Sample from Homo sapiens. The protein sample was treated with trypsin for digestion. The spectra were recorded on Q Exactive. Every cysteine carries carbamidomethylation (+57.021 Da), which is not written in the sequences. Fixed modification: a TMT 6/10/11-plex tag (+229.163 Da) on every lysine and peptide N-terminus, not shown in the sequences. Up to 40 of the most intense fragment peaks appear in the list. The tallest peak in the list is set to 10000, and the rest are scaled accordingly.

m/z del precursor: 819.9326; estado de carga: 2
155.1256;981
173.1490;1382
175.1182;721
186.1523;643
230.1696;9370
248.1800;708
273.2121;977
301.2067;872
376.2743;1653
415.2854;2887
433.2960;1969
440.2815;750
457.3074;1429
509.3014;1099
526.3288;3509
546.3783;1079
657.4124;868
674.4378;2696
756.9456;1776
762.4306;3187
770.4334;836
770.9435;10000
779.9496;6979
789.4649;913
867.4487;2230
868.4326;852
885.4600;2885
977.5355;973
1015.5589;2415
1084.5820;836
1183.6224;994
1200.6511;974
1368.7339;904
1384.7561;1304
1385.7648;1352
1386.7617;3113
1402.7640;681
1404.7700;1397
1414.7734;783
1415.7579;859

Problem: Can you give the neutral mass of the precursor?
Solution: Taking the proton mass 1.00728 off the m/z and then multiplying by 2 gives 1637.851 Da.

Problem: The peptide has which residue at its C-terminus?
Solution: Lysine, written K.

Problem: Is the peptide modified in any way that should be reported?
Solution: Yes, it is modified: phosphorylation on S3.

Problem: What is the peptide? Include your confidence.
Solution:
1. ARS(ph)PEDQLGK: 0.99

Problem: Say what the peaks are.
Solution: 770.9435 (precursor-H3PO4²⁺), 230.1696 (whole tag), 526.3288 (b3-H3PO4), 415.2854 (y2-H2O), 674.4378 (y4), 1015.5589 (y7), 867.4487 (b6-H3PO4), 433.2960 (y2), 376.2743 (y1), 457.3074 (b2), 546.3783 (y3), 273.2121 (a1), 789.4649 (y5), 301.2067 (b1), 657.4124 (y4-NH3), 1084.5820 (y8-H3PO4), 440.2815 (b2-NH3)

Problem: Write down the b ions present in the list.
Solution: b1 and b2.

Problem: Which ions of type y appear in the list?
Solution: y1, y2, y3, y4, y5 and y7.

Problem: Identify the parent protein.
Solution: Protein TASOR (TASOR, Q9UK61), residues 925 to 934.

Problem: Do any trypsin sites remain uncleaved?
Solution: The enzyme failed to cut after R2, giving a count of 1.